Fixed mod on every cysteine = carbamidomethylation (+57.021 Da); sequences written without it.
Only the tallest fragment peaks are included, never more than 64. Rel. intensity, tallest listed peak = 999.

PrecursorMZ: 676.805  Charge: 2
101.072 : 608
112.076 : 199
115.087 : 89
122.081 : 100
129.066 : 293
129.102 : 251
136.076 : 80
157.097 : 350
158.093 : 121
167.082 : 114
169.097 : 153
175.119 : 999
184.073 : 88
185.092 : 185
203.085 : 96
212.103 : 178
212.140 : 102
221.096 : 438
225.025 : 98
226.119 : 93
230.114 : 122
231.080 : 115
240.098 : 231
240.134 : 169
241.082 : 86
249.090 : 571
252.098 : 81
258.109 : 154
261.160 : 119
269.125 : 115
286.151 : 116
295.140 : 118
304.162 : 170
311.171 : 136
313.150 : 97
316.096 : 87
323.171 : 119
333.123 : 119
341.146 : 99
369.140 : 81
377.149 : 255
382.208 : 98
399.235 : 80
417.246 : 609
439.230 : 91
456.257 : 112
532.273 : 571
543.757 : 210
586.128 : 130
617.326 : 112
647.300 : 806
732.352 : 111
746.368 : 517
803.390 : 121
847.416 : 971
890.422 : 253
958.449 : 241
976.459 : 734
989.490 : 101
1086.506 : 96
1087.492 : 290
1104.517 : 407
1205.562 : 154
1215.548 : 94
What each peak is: imm(Q) (101.072), y1-17 (158.093), y1 (175.119), b2-64 (185.092), internal-TQ-18 (212.103), a2 (221.096), internal-TQ (230.114), b2-18 (231.080), internal-QE-18 (240.098), b2 (249.090), internal-QE (258.109), y2-18 (286.151), y2 (304.162), b3-64 (313.150), b3 (377.149), y3-18 (399.235), y3 (417.246), y4 (532.273), y9-18^2+ (543.757), y5 (647.300), y6 (746.368), y7 (847.416), y8-18 (958.449), y8 (976.459), y9-18 (1086.506), y9-17 (1087.492), y9 (1104.517), y10 (1205.562)
Peptide: M[Oxidation]TQETVDDLER, 0.99
Formula: C53H89N15O24S
Explained intensity: 68%
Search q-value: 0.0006
Neutral mass: 1351.595 Da

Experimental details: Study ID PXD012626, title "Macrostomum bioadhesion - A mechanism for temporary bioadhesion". The analysed material came from Macrostomum lignano. Sample conditions: strain: DV1. The proteins underwent trypsin digestion. Peptides were fragmented with HCD and the spectra were recorded on Q Exactive.